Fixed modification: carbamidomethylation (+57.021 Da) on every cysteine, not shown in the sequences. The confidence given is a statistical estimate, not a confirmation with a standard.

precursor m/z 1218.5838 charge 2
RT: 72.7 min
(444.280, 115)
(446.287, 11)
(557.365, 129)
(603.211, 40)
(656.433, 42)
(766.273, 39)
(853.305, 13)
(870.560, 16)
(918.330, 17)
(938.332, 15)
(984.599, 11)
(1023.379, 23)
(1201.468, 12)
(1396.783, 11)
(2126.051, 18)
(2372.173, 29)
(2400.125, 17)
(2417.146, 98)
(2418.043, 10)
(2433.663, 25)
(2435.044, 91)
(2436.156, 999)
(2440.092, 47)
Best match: M[+15.9949]YEYYSTSGPQENTLVLPLSK [probable]
Chemical formula: C109H166N24O37S
Calculated monoisotopic mass: 2435.1566 Da
Precursor error: -1.5 ppm
Explained intensity: 79%
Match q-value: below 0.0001
Observed mass: 2435.153 Da
Annotated peaks: y4 (444.280) | y5 (557.365) | y6 (656.433) | y8 (870.560) | y9 (984.599) | y19 (2126.051) | b4 (603.211) | b5 (766.273) | b6 (853.305) | b8-H2O (1023.379) | precursor (2436.156)

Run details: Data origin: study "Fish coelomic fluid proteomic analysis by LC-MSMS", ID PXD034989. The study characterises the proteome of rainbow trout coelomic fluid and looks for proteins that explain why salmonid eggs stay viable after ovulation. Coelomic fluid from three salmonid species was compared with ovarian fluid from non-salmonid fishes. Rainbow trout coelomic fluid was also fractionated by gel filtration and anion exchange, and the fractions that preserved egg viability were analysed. Cleaved with trypsin. Data acquired on timsTOF Pro.